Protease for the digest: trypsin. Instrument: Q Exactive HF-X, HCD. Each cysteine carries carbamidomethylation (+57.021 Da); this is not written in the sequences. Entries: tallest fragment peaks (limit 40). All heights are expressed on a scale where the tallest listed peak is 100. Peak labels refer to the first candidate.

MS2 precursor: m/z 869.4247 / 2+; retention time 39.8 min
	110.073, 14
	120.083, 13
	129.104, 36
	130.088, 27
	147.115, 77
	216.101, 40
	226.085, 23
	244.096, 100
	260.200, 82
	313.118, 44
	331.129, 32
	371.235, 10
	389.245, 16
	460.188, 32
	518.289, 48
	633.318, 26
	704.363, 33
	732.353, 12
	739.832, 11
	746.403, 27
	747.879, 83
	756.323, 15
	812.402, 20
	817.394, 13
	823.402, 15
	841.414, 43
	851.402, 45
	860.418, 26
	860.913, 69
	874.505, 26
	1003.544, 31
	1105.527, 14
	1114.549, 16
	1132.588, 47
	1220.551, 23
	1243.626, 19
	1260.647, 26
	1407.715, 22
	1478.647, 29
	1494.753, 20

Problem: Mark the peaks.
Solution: [(147.115, "y1+ +K"), (260.200, "y2+ +I"), (389.245, "y3+ +E"), (518.289, "y4+ +E"), (633.318, "y5+ +D"), (746.403, "y6+ +L"), (874.505, "y7+ +K"), (1003.544, "y8+ +E"), (1132.588, "y9+ +E"), (1260.647, "y10+ +Q"), (1407.715, "y11+ +F"), (704.363, "y11++"), (1494.753, "y12+ +S"), (747.879, "y12++"), (812.402, "y13++ +E"), (244.096, "b2+ +NE"), (331.129, "b3+ +S"), (1105.527, "b9+"), (1220.551, "b10+ +D"), (1478.647, "b12+ +EE"), (739.832, "b12++"), (129.104, "y1-H2O+"), (130.088, "y1-NH3+"), (371.235, "y3-H2O+"), (1243.626, "y10-NH3+"), (226.085, "b2-H2O+"), (313.118, "b3-H2O+"), (460.188, "b4-H2O+"), (216.101, "a2+"), (860.418, "precursor-H2O++"), (860.913, "precursor-NH3++"), (120.083, "F immonium")]

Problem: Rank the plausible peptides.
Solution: NESFQEEKLDEEIK
Probability: 99%
Runners-up: nothing close

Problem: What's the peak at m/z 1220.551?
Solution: m/z 1220.551 is labelled b10+, which refers to the first 10 residues (NESFQEEKLD), charge 1+.

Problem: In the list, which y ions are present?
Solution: y1, y2, y3, y4, y5, y6, y7, y8, y9, y10, y11, y12 and y13.

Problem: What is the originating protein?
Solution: Protein GrpE (grpE, A0A5F0MBG9, Carnobacterium divergens), residues 6 to 19.